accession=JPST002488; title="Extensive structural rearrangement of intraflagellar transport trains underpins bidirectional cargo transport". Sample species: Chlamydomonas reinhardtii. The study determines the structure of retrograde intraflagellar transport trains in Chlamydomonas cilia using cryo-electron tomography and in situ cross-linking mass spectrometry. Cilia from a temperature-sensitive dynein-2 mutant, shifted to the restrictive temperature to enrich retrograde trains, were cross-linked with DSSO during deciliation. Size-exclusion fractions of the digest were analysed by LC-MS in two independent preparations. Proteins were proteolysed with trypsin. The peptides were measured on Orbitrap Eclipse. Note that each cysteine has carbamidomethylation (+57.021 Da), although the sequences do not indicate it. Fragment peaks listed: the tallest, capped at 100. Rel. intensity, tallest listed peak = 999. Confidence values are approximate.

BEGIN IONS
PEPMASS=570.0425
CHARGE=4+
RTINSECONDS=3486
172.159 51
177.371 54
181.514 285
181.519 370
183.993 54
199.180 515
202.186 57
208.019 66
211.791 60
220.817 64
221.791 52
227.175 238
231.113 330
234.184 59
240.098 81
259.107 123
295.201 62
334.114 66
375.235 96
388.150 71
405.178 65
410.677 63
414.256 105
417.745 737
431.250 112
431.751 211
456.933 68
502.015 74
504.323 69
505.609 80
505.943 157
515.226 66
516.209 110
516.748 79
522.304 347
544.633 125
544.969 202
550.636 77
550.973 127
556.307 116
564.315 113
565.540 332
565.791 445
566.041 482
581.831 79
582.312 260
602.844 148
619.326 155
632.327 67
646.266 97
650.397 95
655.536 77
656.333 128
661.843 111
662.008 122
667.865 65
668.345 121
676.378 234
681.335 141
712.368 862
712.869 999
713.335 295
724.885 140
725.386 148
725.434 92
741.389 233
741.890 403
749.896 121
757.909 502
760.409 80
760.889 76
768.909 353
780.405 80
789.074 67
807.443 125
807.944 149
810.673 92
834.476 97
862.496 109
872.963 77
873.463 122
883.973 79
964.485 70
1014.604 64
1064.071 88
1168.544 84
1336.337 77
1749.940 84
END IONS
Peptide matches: {"QFEQMVYFVRDPSKFVTR": "99%"}
Precursor error: -0.1 ppm; Share of listed intensity explained: 35%; Cleavages seen: 10 of 17; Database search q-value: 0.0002; Source protein: Dynein-1-beta heavy chain, flagellar inner arm I1 complex (DHC10, Q9MBF8); Location: 93-110; Organism: Chlamydomonas reinhardtii; Stretches of unproven order: Q1-E3, V9-D11, P12-S13, V16-R18
Peak assignments: 259.107 b2-NH3, 375.235 y3, 388.150 b3-NH3, 405.178 b3, 417.745 y7 2+, 505.609 y12 3+, 515.226 b4-H2O, 516.209 b4-NH3, 522.304 y4, 565.540 parent-H2O 4+, 565.791 parent-NH3 4+, 566.041 parent-NH3 4+ isotope, 582.312 y14 3+, 602.844 y10 2+, 646.266 b5-H2O, 650.397 y5, 667.865 y11-NH3 2+, 676.378 y11 2+, 713.335 b11-H2O 2+, 757.909 y12 2+, 807.443 y13 2+, 807.944 y13 2+ isotope, 834.476 y7, 872.963 y14 2+, 873.463 y14 2+ isotope